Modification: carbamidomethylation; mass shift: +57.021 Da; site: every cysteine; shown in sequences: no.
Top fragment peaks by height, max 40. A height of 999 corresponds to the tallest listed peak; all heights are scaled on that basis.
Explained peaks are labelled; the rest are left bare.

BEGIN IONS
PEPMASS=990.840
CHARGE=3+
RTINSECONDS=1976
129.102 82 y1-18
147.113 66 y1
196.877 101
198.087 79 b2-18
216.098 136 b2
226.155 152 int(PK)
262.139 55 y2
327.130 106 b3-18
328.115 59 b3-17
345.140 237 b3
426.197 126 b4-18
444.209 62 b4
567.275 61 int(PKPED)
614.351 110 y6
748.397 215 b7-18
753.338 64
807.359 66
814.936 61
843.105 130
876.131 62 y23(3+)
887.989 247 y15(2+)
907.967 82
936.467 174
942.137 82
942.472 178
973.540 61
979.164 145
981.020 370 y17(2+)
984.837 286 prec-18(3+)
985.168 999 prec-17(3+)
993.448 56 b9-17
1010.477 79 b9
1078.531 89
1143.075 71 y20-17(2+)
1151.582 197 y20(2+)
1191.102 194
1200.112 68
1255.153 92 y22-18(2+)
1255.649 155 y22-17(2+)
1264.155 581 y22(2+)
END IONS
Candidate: QSEVPKPEDGEPPRRHEQFIPIAADK (90%)
Calculated monoisotopic mass: 2969.4995 Da
Cleavages seen: 9 of 25
Taxon: Homo sapiens
Precursor neutral mass: 2969.498 Da
Residues the ladder does not order: Q1-S2, P5-K6, P7-D9, G10-E11, P12-I20, P21-A24

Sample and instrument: Source species: Homo sapiens. Experimental condition: strain: HEK293; material: cells; extract: total proteome; method: SILAC labelling; fraction: 04. Digestion enzyme: trypsin. Fragmentation type: HCD.